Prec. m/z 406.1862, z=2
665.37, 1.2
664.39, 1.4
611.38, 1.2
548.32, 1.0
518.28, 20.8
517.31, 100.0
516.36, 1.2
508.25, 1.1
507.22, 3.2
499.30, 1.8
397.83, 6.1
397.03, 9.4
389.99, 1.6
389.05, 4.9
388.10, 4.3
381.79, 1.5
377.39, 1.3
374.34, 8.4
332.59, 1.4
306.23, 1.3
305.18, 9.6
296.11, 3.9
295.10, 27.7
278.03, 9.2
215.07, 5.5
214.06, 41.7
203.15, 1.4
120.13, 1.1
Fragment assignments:
| m/z | ion |
|---|---|
| 305.18 | y3 +TGK |
| 517.31 | y5 +PD |
| 295.10 | b2 +FM(ox) |
| 507.22 | b4 +PD |
| 397.03 | prec-H2O²⁺ |
| 508.25 | b4 isotope |
| 518.28 | y5 isotope |
Match: FM(ox)PDTGK (confident, 99%)
Modifications: oxidation on M2
Precursor mass error: -0.4 ppm
Explained intensity: 63%
Residues whose order the peaks leave open: F1-M2, P3-D4, T5-K7

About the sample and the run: Sample origin: Clostridioides difficile 050-P50-2011. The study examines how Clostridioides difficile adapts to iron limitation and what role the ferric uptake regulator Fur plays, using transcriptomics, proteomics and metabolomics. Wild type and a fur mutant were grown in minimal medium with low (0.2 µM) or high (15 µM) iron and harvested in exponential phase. Experimental condition: material: cells (cytoplasmic proteome); genotype: wild type; treatment: low iron; dose: 0.2 µM iron; time: exponential growth phase; medium: Clostridium difficile minimal medium (CDMM). Peptides were produced with trypsin as the protease. Acquisition: CID on LTQ Orbitrap Elite. Fragment tolerance: 0.5 m/z.